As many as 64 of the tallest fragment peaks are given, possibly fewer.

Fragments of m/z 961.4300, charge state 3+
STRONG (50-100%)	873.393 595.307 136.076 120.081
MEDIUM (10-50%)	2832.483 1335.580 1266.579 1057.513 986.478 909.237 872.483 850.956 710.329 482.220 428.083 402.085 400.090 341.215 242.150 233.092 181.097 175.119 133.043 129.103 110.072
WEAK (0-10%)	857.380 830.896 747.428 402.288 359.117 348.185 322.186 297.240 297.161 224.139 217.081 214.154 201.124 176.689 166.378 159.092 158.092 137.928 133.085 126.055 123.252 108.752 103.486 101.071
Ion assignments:
ion	m/z
a1	101.071
imm. F	120.081
imm. C(cam)	133.043
imm. Y	136.076
y1-17	158.092
y1	175.119
a2	214.154
int(TD)	217.081
b2-18	224.139
b2	242.150
y2	322.186
b3	341.215
int(DNE)	359.117
y3	482.220
y4	595.307
y5	710.329
y6	873.393
y7	986.478
y8	1057.513
Proposed sequence: QLVENTDETYC(+57.02)IDNEALYDIC(+57.02)FR picked at isotope +1
Est. probability: 0.90
Other candidates: -
Intensity explained: 61% | Bonds covered: 10 of 22

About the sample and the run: Sample organism: Homo sapiens. Conditions of this sample: material: ejaculated spermatozoa. For these spectra the fragmentation method was HCD.